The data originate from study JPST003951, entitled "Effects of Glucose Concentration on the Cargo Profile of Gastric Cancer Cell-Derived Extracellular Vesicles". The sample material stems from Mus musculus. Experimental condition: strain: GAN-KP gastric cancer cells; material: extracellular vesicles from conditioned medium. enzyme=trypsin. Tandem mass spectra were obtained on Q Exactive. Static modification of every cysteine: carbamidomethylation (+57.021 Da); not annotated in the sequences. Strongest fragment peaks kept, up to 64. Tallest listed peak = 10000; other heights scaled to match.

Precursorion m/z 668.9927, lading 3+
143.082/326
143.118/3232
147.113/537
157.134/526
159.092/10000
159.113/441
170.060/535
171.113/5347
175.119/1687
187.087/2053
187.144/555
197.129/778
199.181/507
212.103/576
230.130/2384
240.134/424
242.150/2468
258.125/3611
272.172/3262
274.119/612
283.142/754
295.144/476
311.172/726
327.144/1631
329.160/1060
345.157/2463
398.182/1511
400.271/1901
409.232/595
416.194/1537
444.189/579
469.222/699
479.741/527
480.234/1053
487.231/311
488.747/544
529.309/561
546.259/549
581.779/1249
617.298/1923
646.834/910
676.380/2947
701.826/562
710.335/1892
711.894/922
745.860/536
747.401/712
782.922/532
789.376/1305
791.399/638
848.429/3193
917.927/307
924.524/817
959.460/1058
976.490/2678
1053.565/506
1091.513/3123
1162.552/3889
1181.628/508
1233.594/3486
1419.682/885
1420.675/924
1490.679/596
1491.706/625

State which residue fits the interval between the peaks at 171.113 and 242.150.
That is a gap of 71.037, so it matches alanine (A) (residue mass 71.037).

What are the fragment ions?
143.082 [internal AA], 143.118 [a2+], 159.092 [immonium W], 171.113 [b2+], 175.119 [y1+], 230.130 [internal AW-CO], 242.150 [b3+], 258.125 [internal AW], 272.172 [y2+], 274.119 [internal WS], 327.144 [internal AWS-H2O], 329.160 [internal AAW], 345.157 [internal AWS], 400.271 [y3+], 416.194 [internal AAWS], 444.189 [internal WAAD], 479.741 [y8-H2O++], 480.234 [y8-NH3++], 488.747 [y8++], 529.309 [y4+], 546.259 [y9++], 581.779 [y10++], 617.298 [y11++], 676.380 [y5+], 701.826 [y12-NH3++], 710.335 [y12++], 745.860 [y13++], 789.376 [y14++], 791.399 [y6+], 848.429 [y7+], 917.927 [y16++], 959.460 [y8-NH3+], 976.490 [y8+], 1091.513 [y9+], 1162.552 [y10+], 1233.594 [y11+], 1419.682 [y12+], 1420.675 [y12+ isotope]

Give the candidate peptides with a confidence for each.
VAAWSAWAADQGDFEKPR (99%)

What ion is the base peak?
The peak at m/z 159.092 is assigned to immonium W, which represents the immonium ion of tryptophan.